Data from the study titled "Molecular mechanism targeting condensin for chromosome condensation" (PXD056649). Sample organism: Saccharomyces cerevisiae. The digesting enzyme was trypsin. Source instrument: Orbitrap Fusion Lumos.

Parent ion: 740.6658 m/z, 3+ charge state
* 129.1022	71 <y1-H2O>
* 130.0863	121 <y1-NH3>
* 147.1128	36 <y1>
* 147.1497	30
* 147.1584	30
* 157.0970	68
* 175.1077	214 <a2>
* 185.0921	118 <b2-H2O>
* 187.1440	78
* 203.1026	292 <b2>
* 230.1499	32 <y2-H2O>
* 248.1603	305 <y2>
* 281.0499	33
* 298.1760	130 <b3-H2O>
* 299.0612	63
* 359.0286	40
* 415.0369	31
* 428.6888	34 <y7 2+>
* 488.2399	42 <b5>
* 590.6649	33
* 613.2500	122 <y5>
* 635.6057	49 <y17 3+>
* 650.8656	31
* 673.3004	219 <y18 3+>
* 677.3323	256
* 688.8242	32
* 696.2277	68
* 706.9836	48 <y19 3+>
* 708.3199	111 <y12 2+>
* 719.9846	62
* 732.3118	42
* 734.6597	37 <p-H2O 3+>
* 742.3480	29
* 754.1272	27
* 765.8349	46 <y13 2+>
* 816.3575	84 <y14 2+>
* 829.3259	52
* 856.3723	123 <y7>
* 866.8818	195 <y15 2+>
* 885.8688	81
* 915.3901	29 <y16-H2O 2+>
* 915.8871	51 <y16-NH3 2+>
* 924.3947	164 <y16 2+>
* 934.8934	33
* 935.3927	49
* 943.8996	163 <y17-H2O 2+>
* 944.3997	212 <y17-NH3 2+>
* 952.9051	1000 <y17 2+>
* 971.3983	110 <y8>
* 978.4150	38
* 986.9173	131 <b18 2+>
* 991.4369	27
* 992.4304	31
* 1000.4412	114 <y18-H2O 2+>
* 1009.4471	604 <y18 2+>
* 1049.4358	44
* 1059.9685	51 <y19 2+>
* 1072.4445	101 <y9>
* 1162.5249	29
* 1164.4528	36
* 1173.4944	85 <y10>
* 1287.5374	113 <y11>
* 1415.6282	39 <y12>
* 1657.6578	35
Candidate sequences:
  TTIGDTTDKNTTDDKSM(diox)DTK (85%)
PTMs: dioxidation on M17; Formula: C86H146N24O42S; Source protein: Condensin complex subunit 2 (BRN1, P38170); Position in protein: 431-450; Protein's organism: Saccharomyces cerevisiae; Precursor neutral mass: 2218.976 Da